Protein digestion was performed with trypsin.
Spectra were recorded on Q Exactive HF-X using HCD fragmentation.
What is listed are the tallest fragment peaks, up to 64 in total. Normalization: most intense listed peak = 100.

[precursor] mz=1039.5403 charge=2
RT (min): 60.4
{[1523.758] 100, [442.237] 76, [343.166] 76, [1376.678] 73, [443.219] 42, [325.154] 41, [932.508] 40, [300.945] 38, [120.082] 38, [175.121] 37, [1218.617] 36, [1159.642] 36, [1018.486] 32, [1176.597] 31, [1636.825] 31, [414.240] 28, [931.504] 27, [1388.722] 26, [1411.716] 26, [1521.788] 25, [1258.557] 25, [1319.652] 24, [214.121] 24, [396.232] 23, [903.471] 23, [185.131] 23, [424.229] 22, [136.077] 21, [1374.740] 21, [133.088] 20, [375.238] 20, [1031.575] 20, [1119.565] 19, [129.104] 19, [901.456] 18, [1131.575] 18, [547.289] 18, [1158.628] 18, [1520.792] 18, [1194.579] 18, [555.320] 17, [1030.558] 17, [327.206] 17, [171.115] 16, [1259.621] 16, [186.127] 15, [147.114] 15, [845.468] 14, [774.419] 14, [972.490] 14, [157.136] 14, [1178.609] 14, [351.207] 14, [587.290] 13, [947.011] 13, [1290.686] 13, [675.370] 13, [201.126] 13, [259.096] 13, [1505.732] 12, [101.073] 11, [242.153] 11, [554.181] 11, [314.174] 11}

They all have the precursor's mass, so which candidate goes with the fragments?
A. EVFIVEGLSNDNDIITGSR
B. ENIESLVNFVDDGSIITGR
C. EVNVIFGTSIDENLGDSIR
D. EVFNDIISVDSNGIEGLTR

Candidate C: EVNVIFGTSIDENLGDSIR. b and y ions matched: 1 for A, 1 for B, 14 for C and 1 for D.

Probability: 0.99
Annotated peaks:
120.082 immonium F
171.115 internal LG
175.121 y1
186.127 internal VN-CO
201.126 a2
214.121 internal VN
325.154 b3-H2O
327.206 internal NVI
343.166 b3
375.238 y3
414.240 a4
424.229 b4-H2O
442.237 b4
547.289 y5
555.320 b5
774.419 y7
903.471 y8
1018.486 y9
1131.575 y10
1218.617 y11
1319.652 y12
1376.678 y13
1505.732 y14-H2O
1523.758 y14
1636.825 y15
Probably co-isolated: AIEEIFDVQVSGLNTANVR, 2+, precursor 1038.05. Ions: b2 185.131, b3 314.174, b4 443.219, y9 931.504, y11 1158.628